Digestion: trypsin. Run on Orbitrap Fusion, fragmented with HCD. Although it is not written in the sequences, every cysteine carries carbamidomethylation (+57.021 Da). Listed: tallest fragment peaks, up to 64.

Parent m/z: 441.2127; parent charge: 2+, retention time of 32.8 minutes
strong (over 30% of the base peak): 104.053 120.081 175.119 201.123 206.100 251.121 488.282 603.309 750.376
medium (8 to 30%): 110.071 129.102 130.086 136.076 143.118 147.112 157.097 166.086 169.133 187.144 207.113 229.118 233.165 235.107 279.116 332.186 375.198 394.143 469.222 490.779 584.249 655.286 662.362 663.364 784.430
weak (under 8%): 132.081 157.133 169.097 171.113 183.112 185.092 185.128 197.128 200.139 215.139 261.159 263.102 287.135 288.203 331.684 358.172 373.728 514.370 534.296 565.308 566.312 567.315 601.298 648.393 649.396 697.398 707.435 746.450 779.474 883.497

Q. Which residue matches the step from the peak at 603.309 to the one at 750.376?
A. Measured gap 147.067 versus residue mass 147.068: a match to phenylalanine (F).

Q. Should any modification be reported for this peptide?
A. Nope.

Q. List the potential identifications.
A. MFDIAER
Confidence in the match: confident

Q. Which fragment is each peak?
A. 104.05 imm. M, 120.08 imm. F, 157.13 int. IA-CO, 175.12 y1, 185.13 int. IA, 201.12 int. DI-CO, 229.12 int. DI, 235.11 int. FD-CO, 251.12 a2, 263.10 int. FD, 279.12 b2, 287.14 y2-NH3, 358.17 y3-NH3, 375.20 y3, 394.14 b3, 488.28 y4, 603.31 y5, 750.38 y6

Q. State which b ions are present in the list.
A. b2 and b3.

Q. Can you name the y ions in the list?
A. y1, y3, y4, y5 and y6.